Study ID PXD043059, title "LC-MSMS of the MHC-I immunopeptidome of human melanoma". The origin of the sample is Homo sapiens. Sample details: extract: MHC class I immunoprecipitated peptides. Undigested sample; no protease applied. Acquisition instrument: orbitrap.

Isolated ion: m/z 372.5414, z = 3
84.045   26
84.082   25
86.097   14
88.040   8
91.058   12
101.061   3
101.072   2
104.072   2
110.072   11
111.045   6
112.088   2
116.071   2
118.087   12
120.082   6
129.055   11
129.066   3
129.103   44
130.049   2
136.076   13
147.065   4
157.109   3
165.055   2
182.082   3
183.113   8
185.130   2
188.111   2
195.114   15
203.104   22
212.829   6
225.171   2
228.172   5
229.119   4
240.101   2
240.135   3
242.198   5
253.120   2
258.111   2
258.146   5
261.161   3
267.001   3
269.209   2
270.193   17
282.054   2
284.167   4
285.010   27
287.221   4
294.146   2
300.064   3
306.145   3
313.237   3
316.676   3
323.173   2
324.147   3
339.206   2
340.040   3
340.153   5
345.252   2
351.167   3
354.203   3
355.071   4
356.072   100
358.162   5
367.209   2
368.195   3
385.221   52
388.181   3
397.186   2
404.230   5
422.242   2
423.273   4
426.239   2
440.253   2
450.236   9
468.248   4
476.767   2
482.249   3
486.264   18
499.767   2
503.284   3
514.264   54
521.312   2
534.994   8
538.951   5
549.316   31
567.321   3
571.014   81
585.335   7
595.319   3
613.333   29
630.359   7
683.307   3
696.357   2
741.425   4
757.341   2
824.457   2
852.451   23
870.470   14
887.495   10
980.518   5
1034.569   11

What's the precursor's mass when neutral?
Neutral mass: 1114.602 Da; formula: (m/z − 1.00728) × 3.

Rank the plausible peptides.
RLDEVKEQV
Probability correct: 99%

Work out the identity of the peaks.
b4 514.264; b3 385.221; b5 613.333; imm. E-H2O 84.045; imm. K-NH3 84.082; b2 270.193; b7 870.470; imm. L/I 86.097; y1 118.087; imm. D 88.040; a5 585.335; a2 242.198; b8-H2O 980.518; y3-NH3 358.162; y2-NH3 229.119; b6 741.425; y4 503.284; b3-NH3 368.195; b5-H2O 595.319; b8++ 499.767; imm. R-NH3 112.088; imm. Q 101.072; b3-H2O 367.209

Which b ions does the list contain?
b2, b3, b4, b5, b6, b7 and b8.

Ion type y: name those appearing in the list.
y1 and y4.

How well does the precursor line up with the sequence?
The computed m/z is 372.5400; the error is therefore +3.7 ppm.

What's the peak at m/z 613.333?
You are looking at b5 at m/z 613.333, which corresponds to the first 5 residues (RLDEV), charge 1+.